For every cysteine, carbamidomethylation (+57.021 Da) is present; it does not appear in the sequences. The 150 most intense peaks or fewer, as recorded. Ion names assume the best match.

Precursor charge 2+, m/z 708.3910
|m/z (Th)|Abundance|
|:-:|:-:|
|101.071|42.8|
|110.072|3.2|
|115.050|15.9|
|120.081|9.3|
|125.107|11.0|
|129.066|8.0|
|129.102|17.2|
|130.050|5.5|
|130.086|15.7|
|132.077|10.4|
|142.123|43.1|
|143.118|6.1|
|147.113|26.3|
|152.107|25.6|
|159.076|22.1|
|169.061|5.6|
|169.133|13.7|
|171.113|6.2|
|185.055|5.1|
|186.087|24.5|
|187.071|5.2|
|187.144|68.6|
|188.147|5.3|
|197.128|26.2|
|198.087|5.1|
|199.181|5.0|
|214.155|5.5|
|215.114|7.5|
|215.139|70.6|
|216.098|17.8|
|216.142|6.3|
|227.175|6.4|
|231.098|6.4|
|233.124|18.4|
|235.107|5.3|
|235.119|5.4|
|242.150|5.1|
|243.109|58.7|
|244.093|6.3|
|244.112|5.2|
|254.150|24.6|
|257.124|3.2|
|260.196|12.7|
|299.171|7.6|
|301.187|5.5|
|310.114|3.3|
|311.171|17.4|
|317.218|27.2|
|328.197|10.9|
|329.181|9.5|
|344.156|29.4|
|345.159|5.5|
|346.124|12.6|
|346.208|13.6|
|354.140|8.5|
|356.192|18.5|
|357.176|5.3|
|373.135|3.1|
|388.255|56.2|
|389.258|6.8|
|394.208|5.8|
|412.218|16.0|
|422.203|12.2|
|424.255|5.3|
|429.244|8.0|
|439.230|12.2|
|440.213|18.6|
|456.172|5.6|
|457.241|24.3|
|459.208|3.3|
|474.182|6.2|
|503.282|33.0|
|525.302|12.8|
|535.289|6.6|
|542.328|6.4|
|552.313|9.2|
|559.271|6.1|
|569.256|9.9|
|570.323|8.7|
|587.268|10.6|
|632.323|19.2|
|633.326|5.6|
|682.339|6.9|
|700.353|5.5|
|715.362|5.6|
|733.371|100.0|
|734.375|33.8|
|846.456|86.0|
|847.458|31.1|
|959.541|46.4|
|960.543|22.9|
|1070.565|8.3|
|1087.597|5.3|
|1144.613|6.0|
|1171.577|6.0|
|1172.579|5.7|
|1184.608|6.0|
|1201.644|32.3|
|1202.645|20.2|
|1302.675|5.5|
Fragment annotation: 147.11 = y(1) | 260.20 = y(2) | 317.22 = y(3) | 388.26 = y(4) | 503.28 = y(5) | 632.32 = y(6) | 733.37 = y(7) | 846.46 = y(8) | 959.54 = y(9) | 1087.60 = y(10) | 1144.61 = y(11) | 1201.64 = y(12) | 215.14 = b(2) | 329.18 = b(4) | 457.24 = b(5) | 570.32 = b(6) | 129.10 = y(1)-H2O | 130.09 = y(1)-NH3 | 715.36 = y(7)-H2O | 1070.57 = y(10)-NH3 | 1184.61 = y(12)-NH3 | 197.13 = b(2)-H2O | 254.15 = b(3)-H2O | 311.17 = b(4)-H2O | 439.23 = b(5)-H2O | 440.21 = b(5)-NH3 | 552.31 = b(6)-H2O | 187.14 = a(2) | 301.19 = a(4) | 429.24 = a(5) | 542.33 = a(6) | 115.05 = GG internal | 129.07 = AG internal | 143.12 = GL-CO internal | 159.08 = TG internal | 171.11 = GL internal | 186.09 = GQ internal | 187.07 = DA internal | 198.09 = TGG-H2O internal | 199.18 = LI-CO internal | 214.16 = QL-CO internal | 216.10 = TGG internal | 227.18 = LI internal | 231.10 = TE internal | 242.15 = QL internal | 243.11 = GGQ internal | 244.09 = DAG internal | 299.17 = GQL internal | 344.16 = TGGQ internal | 346.12 = TED internal | 356.19 = GGQL internal | 357.18 = DAGL internal | 373.14 = EDAG internal | 459.21 = ITED internal | 101.07 = Imm-Q | 188.15 = a(2) isotope | 216.14 = b(2) isotope | 244.11 = GGQ internal isotope | 345.16 = TGGQ internal isotope | 389.26 = y(4) isotope | 633.33 = y(6) isotope | 734.38 = y(7) isotope | 847.46 = y(8) isotope | 960.54 = y(9) isotope | 1202.65 = y(12) isotope
ID: LTGGQLITEDAGLK (confident, 99%)
Modified residues: none
Formula: C61H106N16O22
Calculated monoisotopic mass: 1414.7668 Da
Error: +0.5 ppm
Share of listed intensity explained: 79%
Bonds covered: 12 of 13
Termini: one end was not made by the enzyme
Residues the ladder does not order: L1-T2

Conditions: The sample comes from Synechococcus elongatus PCC 7942 = FACHB-805. Recorded for this sample: strain: PCC 7942; material: isolated thylakoid membranes; genotype: wild type; medium: BG11; treatment: growth light (40 µmol photons m-2 s-1); time: 14 days. Enzymatic digestion was performed using trypsin. Data acquired on Q Exactive.